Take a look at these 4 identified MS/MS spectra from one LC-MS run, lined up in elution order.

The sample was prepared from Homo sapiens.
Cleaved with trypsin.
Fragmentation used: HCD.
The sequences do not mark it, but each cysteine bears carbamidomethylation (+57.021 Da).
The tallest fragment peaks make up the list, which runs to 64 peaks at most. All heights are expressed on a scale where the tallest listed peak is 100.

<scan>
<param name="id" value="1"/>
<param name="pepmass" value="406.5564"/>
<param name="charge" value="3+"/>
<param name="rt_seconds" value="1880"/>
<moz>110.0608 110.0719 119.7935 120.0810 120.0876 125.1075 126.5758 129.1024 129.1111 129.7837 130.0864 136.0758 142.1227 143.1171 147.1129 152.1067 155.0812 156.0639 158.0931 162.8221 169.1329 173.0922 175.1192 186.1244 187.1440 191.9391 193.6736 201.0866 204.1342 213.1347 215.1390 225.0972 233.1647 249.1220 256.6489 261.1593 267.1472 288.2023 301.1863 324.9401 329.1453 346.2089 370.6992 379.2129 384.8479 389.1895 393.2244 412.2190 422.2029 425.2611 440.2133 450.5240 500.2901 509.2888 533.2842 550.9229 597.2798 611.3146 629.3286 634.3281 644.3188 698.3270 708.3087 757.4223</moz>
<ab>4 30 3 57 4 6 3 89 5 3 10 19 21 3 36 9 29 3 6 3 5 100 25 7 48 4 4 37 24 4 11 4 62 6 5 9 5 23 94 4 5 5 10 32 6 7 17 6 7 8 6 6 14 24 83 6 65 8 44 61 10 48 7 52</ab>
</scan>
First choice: AEFIKEAQPGK - almost certain, 99%
Modifications: none
Backbone bonds with an ion: 7 of 10
Source protein: Chitinase-3-like protein 1 (CHI3L1, P36222)
Protein's organism: Homo sapiens
Fragment annotation:
F immonium: 120.0810
y1-H2O: 129.1024
y1-NH3: 130.0864
y1: 147.1129
internal PG: 155.0812
a2: 173.0922
y2-H2O: 186.1244
b2: 201.0866
y2: 204.1342
internal FI-CO: 233.1647
internal FI: 261.1593
y3: 301.1863
internal EAQ: 329.1453
y7-NH3++: 370.6992
y7++: 379.2129
y4-NH3: 412.2190
y5: 500.2901
y9++: 509.2888
y6-H2O: 611.3146
y6: 629.3286
y7: 757.4223

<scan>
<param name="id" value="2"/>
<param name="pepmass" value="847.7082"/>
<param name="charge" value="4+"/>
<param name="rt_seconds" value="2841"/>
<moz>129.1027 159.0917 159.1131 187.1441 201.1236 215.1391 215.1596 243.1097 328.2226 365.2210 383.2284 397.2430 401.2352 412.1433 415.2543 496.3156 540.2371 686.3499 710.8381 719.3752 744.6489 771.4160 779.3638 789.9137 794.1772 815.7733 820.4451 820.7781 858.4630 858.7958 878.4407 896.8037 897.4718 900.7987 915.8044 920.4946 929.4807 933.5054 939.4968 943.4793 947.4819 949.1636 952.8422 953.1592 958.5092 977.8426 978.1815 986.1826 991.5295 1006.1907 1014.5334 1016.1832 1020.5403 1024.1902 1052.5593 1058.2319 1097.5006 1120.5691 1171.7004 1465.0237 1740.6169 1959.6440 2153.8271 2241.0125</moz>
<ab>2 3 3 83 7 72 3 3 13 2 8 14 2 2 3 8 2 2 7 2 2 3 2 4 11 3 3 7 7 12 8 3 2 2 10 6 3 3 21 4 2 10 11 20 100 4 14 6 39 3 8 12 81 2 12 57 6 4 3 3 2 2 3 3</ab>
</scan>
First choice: TLLSVGGWNFGSQRFSKIASNTQSRRTFIK with an M+1 precursor - highly likely, 90%
Modifications: none
Backbone bonds with an ion: 9 of 29
Source protein: Chitinase-3-like protein 1 (CHI3L1, P36222)
Protein's organism: Homo sapiens
Fragment annotation:
y1-H2O: 129.1027
W immonium: 159.0917
a2: 187.1441
internal LS: 201.1236
b2: 215.1391
b3: 328.2226
b4-H2O: 397.2430
b4: 415.2543
b5-H2O: 496.3156
y20+++: 771.4160
y21+++: 820.4451
y21+++ iso1: 820.7781
y22+++: 858.4630
y22+++ iso1: 858.7958
y23+++: 920.4946
y16-H2O++: 933.5054
y24+++: 939.4968
y25+++: 958.5092
y26+++: 991.5295
y27+++: 1020.5403
y28+++: 1058.2319

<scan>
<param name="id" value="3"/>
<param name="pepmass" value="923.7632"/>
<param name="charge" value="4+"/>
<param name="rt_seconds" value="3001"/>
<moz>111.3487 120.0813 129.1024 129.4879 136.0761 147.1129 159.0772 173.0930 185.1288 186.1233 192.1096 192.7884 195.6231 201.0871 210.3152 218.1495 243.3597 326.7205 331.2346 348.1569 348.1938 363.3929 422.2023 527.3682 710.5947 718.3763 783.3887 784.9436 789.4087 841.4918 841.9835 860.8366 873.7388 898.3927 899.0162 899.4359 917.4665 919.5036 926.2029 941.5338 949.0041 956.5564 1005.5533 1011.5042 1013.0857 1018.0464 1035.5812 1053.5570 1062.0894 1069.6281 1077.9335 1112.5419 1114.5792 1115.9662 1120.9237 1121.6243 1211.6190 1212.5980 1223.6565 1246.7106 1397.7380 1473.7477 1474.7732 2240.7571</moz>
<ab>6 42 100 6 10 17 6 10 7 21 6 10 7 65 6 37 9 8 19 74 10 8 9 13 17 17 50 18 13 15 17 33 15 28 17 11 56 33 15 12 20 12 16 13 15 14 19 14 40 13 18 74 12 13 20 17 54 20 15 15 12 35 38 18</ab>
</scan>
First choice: AEFIKEAQPGKKQLLLSAALSAGKVTIDSSYDIAK with an M+1 precursor - highly likely, 90%
Modifications: none
Backbone bonds with an ion: 17 of 34
Source protein: Chitinase-3-like protein 1 (CHI3L1, P36222)
Protein's organism: Homo sapiens
Fragment annotation:
F immonium: 120.0813
y1-H2O: 129.1024
Y immonium: 136.0761
y1: 147.1129
internal SA: 159.0772
a2: 173.0930
internal AL: 185.1288
internal GK: 186.1233
b2: 201.0871
y2: 218.1495
y3: 331.2346
b3: 348.1569
b6: 718.3763
y7: 783.3887
b14++: 784.9436
b7: 789.4087
b15++: 841.4918
b8: 917.4665
b17++: 941.5338
y19++: 949.0041
y20++: 1005.5533
y9: 1011.5042
b10-H2O: 1053.5570
y21++: 1062.0894
y10: 1112.5419
b32+++: 1120.9237
y11: 1211.6190
y24++: 1246.7106

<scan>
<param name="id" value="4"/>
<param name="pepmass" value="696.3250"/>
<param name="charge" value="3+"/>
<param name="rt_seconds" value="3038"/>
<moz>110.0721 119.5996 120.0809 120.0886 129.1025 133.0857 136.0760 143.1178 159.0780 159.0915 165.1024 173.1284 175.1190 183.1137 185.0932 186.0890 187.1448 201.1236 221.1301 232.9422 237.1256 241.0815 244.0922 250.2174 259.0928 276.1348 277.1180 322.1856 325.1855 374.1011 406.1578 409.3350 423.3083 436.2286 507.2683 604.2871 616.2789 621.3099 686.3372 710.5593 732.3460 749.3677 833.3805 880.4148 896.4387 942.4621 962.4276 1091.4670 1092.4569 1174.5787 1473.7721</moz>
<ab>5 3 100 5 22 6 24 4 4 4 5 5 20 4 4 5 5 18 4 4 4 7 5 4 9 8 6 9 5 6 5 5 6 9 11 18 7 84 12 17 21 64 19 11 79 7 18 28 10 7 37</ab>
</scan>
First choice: DKNEQAFEEVFQNANFR with an M+1 precursor - highly likely, 90%
Modifications: none
Backbone bonds with an ion: 10 of 16
Source protein: Replication protein A 70 kDa DNA-binding subunit (RPA1, P27694)
Protein's organism: Homo sapiens
Fragment annotation:
F immonium: 120.0809
y1: 175.1190
internal NA: 186.0890
internal EE-H2O: 241.0815
internal NE: 244.0922
internal EE: 259.0928
internal FQ: 276.1348
internal FE: 277.1180
y2: 322.1856
internal FEE: 406.1578
y3: 436.2286
y4: 507.2683
y5-NH3: 604.2871
y5: 621.3099
y6-NH3: 732.3460
y6: 749.3677
b7: 833.3805
y7: 896.4387
b8: 962.4276
b9: 1091.4670